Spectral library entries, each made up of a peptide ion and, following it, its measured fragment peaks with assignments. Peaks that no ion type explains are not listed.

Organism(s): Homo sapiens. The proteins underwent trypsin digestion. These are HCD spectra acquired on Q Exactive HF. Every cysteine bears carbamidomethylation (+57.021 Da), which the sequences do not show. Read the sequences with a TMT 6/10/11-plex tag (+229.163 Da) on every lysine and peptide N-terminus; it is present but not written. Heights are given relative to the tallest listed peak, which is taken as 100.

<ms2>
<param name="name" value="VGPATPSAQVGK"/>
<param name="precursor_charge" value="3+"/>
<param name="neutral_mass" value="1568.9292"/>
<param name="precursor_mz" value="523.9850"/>
<x>230.170 301.244 329.238 376.276 384.188 386.260 433.297 526.355 532.366 554.350 627.403 637.383 643.398 655.398 660.424 731.462 821.471 839.482</x>
<RelativeIntensity>83 17 25 19 8 26 100 19 37 45 24 17 11 54 8 5 7 7</RelativeIntensity>
<annotation>"intact tag" "a1" "b1" "y1" "PSAQ internal" "b2" "y2" "a4" "y3" "b4" "a5" "b5-H2O" "y4-NH3" "b5" "y4" "y5" "b7-H2O" "b7"</annotation>
</ms2>
Conf.: 0.99

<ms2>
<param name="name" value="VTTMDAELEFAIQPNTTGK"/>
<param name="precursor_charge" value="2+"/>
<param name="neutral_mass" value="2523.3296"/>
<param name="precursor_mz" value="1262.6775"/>
<x>120.081 201.087 212.103 230.170 243.134 295.140 301.244 313.151 329.238 376.276 402.291 412.276 430.286 433.297 503.339 513.324 531.334 534.345 634.380 635.393 644.365 662.375 732.409 749.436 777.401 820.445 828.476 829.460 846.488 848.440 949.486 956.536 957.520 959.474 974.547 977.482 1072.555 1087.630 1090.566 1191.615 1219.608 1305.742 1366.677 1437.715</x>
<RelativeIntensity>5 2 5 100 6 2 25 3 35 16 3 3 20 27 7 6 19 17 4 14 4 8 3 6 60 3 4 5 61 18 9 5 11 3 5 41 2 3 12 2 17 3 7 6</RelativeIntensity>
<annotation>"immonium F" "AE internal" "PN internal" "intact tag" "EL internal" "PNT-H2O internal" "a1" "PNT internal" "b1" "y1" "a2" "b2-H2O" "b2" "y2" "a3" "b3-H2O" "b3" "y3" "a4" "y4" "b4-H2O" "b4" "y5-NH3" "y5" "b5" "a6" "y6-H2O" "y6-NH3" "y6" "b6" "a7" "y7-H2O" "y7-NH3" "b7-H2O" "y7" "b7" "b8-H2O" "y8" "b8" "a9" "b9" "y10" "b10" "b11"</annotation>
</ms2>
Conf.: 0.99

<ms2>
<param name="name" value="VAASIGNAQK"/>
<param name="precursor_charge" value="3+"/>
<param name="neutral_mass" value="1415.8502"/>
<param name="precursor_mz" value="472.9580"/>
<x>158.092 172.072 186.087 230.170 243.109 244.158 301.244 329.238 372.281 376.276 400.276 443.318 471.313 486.324 487.308 504.334 530.350 540.335 558.345 575.372 643.435 653.419 671.429 728.451 729.409 842.493</x>
<RelativeIntensity>4 10 5 93 9 7 13 25 4 81 42 7 65 5 25 29 14 44 100 14 6 7 10 23 8 7</RelativeIntensity>
<annotation>"NA-CO internal" "GN internal" "NA internal" "intact tag" "GNA internal" "y2-NH3++" "a1" "b1" "a2" "y1" "b2" "a3" "b3" "y2-H2O" "y2-NH3" "y2" "a4" "b4-H2O" "b4" "y3" "a5" "b5-H2O" "b5" "b6" "y5-NH3" "b7"</annotation>
</ms2>
Conf.: 0.99

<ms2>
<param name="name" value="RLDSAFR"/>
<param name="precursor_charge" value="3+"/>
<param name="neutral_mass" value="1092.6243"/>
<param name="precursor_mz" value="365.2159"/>
<x>112.087 120.081 158.093 159.077 175.119 191.118 193.639 219.113 230.170 250.181 305.161 307.695 322.188 351.211 386.271 386.729 393.225 480.257 482.329 595.284 597.356 614.382 684.388 701.414 708.368</x>
<RelativeIntensity>10 100 18 3 44 9 25 4 21 3 20 51 25 12 4 6 12 38 9 11 14 3 6 3 8</RelativeIntensity>
<annotation>"immonium R-NH3" "immonium F" "y1-NH3" "SA internal" "y1" "AF-CO internal" "b1++" "AF internal" "intact tag" "b2++" "y2-NH3" "b3++" "y2" "b4++" "b1" "b5++" "y3" "y4" "b2-NH3" "y5" "b3-NH3" "b3" "b4-NH3" "b4" "y6"</annotation>
</ms2>
Conf.: 0.99

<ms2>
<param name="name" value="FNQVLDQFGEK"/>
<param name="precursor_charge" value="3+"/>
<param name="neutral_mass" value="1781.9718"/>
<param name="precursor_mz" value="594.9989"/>
<x>120.081 187.071 201.123 213.160 229.118 230.170 244.093 349.243 357.176 376.276 377.239 410.232 463.287 487.307 491.282 505.318 544.330 562.340 591.345 602.314 619.340 690.413 701.382 709.408 718.408 803.500 820.440 831.493 837.468 929.494 946.520 952.493 1065.577 1074.577</x>
<RelativeIntensity>39 2 3 2 6 34 7 4 2 36 17 2 5 3 35 15 4 68 25 2 100 15 3 23 44 2 8 8 2 2 18 4 2 3</RelativeIntensity>
<annotation>"immonium F" "GE internal" "LD-CO internal" "VL internal" "LD internal" "intact tag" "DQ internal" "a1" "LDQ internal" "y1" "b1" "y5-H2O++" "a2" "y2-H2O" "b2" "y2" "y3-H2O" "y3" "a3" "b3-NH3" "b3" "a4" "b4-NH3" "y4" "b4" "a5" "y5-NH3" "b5" "y5" "b6-NH3" "b6" "y6" "y7" "b7"</annotation>
</ms2>
Conf.: 0.99